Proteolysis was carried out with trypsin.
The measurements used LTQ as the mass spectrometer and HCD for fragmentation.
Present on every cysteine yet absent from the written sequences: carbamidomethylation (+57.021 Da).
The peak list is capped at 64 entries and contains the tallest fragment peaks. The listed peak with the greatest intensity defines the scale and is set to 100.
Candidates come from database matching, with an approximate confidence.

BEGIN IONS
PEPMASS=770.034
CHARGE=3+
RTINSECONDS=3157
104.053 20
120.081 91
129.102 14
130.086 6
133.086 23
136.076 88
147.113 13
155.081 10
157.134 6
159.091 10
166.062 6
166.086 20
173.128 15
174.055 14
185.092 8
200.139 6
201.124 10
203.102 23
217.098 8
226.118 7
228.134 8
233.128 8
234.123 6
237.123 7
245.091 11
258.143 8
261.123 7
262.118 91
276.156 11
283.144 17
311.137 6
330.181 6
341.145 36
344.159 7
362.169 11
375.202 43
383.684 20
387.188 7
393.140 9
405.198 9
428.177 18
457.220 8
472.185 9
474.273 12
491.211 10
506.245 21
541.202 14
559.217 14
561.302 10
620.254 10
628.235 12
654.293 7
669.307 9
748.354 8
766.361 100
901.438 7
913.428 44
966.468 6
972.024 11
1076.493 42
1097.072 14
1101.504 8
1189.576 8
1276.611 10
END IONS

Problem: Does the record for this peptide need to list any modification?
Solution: Modifications to report: none.

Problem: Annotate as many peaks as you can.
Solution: 147.113 (y1 +K); 276.156 (y2 +E); 405.198 (y3 +E); 203.102 (y3²⁺); 506.245 (y4 +T); 669.307 (y5 +Y); 766.361 (y6 +P); 383.684 (y6²⁺); 913.428 (y7 +F); 457.220 (y7²⁺); 1076.493 (y8 +Y); 1189.576 (y9 +I); 1276.611 (y10 +S); 262.118 (b2 +FN); 375.202 (b3 +I); 474.273 (b4 +V); 561.302 (b5 +S); 901.438 (b9); 129.102 (y1-H2O); 130.086 (y1-NH3); 258.143 (y2-H2O); 387.188 (y3-H2O); 748.354 (y6-H2O); 245.091 (b2-NH3); 1101.504 (b11-H2O); 234.123 (a2); 155.081 (PG internal); 173.128 (SI-CO internal); 185.092 (SP internal); 200.139 (NI-CO internal); 201.124 (SI internal); 226.118 (PGA internal); 228.134 (NI internal); 233.128 (PY-CO internal); 261.123 (PY internal); 283.144 (YF-CO internal); 311.137 (YF internal); 341.145 (PGAD internal); 344.159 (PYT-H2O internal); 362.169 (PYT internal); 472.185 (PGADM internal); 491.211 (PYTE internal); 559.217 (PGADMS internal); 620.254 (PYTEE internal); 104.053 (imm M); 120.081 (imm F); 136.076 (imm Y)

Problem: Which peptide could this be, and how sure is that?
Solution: FNIVSPGADMSIYFPYTEEK
Estimated probability: 99%

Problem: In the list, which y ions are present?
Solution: y1, y2, y3, y4, y5, y6, y7, y8, y9 and y10.

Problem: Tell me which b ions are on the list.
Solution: b2, b3, b4, b5 and b9.

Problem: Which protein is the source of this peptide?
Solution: Sucrose synthase 1 (SUS1, P49040), residues 521 to 540 (not unique: other genes encoding it, 3).

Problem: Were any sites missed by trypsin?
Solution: The peptide contains none.